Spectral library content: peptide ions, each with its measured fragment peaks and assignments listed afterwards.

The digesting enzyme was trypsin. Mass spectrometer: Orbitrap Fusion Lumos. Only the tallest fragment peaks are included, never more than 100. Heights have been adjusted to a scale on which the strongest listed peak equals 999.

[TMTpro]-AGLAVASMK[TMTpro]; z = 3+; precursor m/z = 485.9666
ion 143.081: 36
ion 191.085: 46
ion 226.816: 91
ion 226.832: 40
ion 230.170: 41
ion 240.134: 16
ion 267.682: 15
ion 273.682: 12
ion 291.684: 15 y2 2+
ion 292.185: 16
ion 305.214: 57 intact tag
ion 309.200: 48
ion 331.711: 17
ion 348.256: 19 a1
ion 358.735: 29
ion 376.251: 110 b1
ion 388.287: 27
ion 433.272: 155 b2
ion 450.318: 17
ion 451.319: 555 y1
ion 456.285: 11
ion 488.334: 13
ion 489.335: 42
ion 518.361: 76 a3
ion 545.359: 12
ion 546.356: 473 b3
ion 565.362: 24
ion 582.360: 169 y2
ion 589.398: 56 a4
ion 616.390: 19
ion 617.393: 999 b4
ion 662.415: 17
ion 669.392: 223 y3
ion 679.374: 18
ion 683.367: 35
ion 688.466: 21 a5
ion 716.461: 148 b5
ion 722.418: 27 y4-H2O
ion 740.428: 108 y4
ion 745.469: 16
ion 759.398: 14
ion 772.419: 13
ion 787.501: 29 b6
ion 856.515: 32 b7-H2O
ion 857.528: 32
Estimated probability: 99%

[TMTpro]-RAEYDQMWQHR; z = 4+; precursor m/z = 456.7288
ion 159.091: 293 W immonium
ion 175.118: 151 y1
ion 212.108: 25 y3-NH3 2+
ion 226.811: 36
ion 226.827: 109
ion 248.113: 21
ion 249.097: 46
ion 252.145: 23
ion 266.125: 18 internal QH
ion 294.167: 19 y2-H2O
ion 295.150: 42 y2-NH3
ion 296.634: 16
ion 305.148: 23 y4-NH3 2+
ion 305.214: 18 intact tag
ion 312.177: 174 y2
ion 317.203: 17
ion 323.224: 13
ion 331.201: 72 b3 2+
ion 363.176: 17
ion 379.181: 12 y5 2+
ion 398.734: 39
ion 423.208: 110 y3-NH3
ion 434.253: 73
ion 440.235: 299 y3
ion 451.319: 106
ion 469.745: 87
ion 470.245: 999 b5 2+
ion 478.759: 307
ion 520.277: 152
ion 534.274: 612 b6 2+
ion 547.283: 75
ion 548.298: 38
ion 577.282: 38
ion 585.796: 87
ion 591.279: 39 b7-NH3 2+
ion 599.794: 141 b7 2+
ion 605.319: 61
ion 609.287: 56 y4-NH3
ion 619.336: 29
ion 626.314: 308 y4
ion 628.305: 19
ion 644.370: 44 b3-NH3
ion 650.416: 15
ion 692.835: 18 b8 2+
ion 740.325: 13 y5-NH3
ion 754.402: 10
ion 755.404: 41
ion 757.353: 67 y5
ion 782.360: 11
ion 783.365: 41
ion 784.364: 47
ion 804.418: 15
ion 868.386: 24 y6-NH3
ion 884.428: 12
ion 910.417: 12
ion 911.426: 13
ion 912.428: 26
ion 939.482: 30 b5
ion 1015.474: 12
ion 1043.467: 16
ion 1067.545: 51 b6
ion 1170.596: 11
ion 1285.201: 10
Estimated probability: 99%

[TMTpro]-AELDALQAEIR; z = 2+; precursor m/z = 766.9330
ion 175.118: 132 y1
ion 226.119: 72
ion 226.819: 309
ion 230.170: 132
ion 257.158: 22
ion 268.163: 17
ion 271.176: 57 y2-NH3
ion 288.203: 298 y2
ion 297.192: 51
ion 298.677: 24
ion 299.178: 36
ion 305.213: 99 intact tag
ion 323.224: 44
ion 325.187: 64
ion 344.145: 47
ion 348.257: 46 a1
ion 355.699: 41
ion 364.703: 82
ion 376.252: 152 b1
ion 402.724: 49
ion 407.749: 48
ion 408.223: 44
ion 421.246: 36
ion 434.256: 35
ion 451.319: 167
ion 459.266: 46
ion 488.280: 40 y4
ion 505.293: 126 b2
ion 558.815: 23
ion 562.347: 25
ion 564.400: 29
ion 580.363: 99
ion 595.355: 23
ion 616.340: 22 y5
ion 616.396: 18
ion 618.375: 33 b3
ion 640.365: 22
ion 651.399: 121
ion 667.400: 20
ion 729.419: 44 y6
ion 733.404: 255 b4
ion 745.768: 23
ion 757.931: 104 precursor-H2O 2+
ion 764.481: 41
ion 786.490: 26
ion 800.461: 622 y7
ion 804.441: 218 b5
ion 833.410: 21
ion 842.475: 26
ion 865.530: 112
ion 898.462: 24 y8-NH3
ion 915.484: 58 y8
ion 917.522: 152 b6
ion 931.472: 33
ion 961.506: 20
ion 1021.627: 22
ion 1028.572: 128 y9
ion 1045.584: 59 b7
ion 1116.617: 55 b8
ion 1155.777: 23
ion 1157.618: 113 y10
ion 1189.705: 45
ion 1228.643: 72 b9-NH3
ion 1245.664: 62 b9
ion 1285.673: 25
ion 1303.693: 153
ion 1358.724: 87
ion 1359.712: 127
ion 1371.726: 219
ion 1375.734: 732
ion 1376.739: 780
ion 1377.740: 999
ion 1403.734: 46
ion 1404.737: 58
Estimated probability: 99%

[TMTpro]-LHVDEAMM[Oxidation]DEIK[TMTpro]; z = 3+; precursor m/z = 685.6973
ion 226.813: 477
ion 226.829: 988
ion 230.171: 119
ion 243.357: 94
ion 264.185: 112
ion 278.183: 173 b2 2+
ion 299.062: 167
ion 305.215: 150 intact tag
ion 316.113: 150 internal DEA
ion 359.030: 229
ion 361.026: 163
ion 363.199: 273
ion 385.230: 728 b4 2+
ion 388.289: 154
ion 418.300: 193 b1
ion 430.087: 149
ion 435.754: 378
ion 442.274: 163
ion 449.751: 959 b5 2+
ion 451.320: 894 y1
ion 471.271: 102
ion 485.270: 999 b6 2+
ion 521.289: 140
ion 550.790: 116 b7 2+
ion 555.358: 319 b2
ion 564.404: 388 y2
ion 583.306: 186
ion 654.428: 235 b3
ion 664.387: 193
ion 677.331: 135
ion 681.820: 150 b9 2+
ion 691.359: 124
ion 693.448: 108 y3
ion 709.368: 218
ion 745.257: 171
ion 769.451: 197 b4
ion 808.478: 239 y4
ion 810.431: 109
ion 849.445: 108
ion 856.437: 329
ion 891.508: 204 y5-CH4SO
ion 898.497: 173 b5
ion 947.476: 131
ion 949.978: 138
ion 969.527: 199 b6
ion 1019.545: 87
ion 1155.955: 116
ion 1208.543: 142
ion 1209.548: 174
ion 1213.574: 105
ion 1214.557: 129
ion 1215.567: 174
Estimated probability: 95%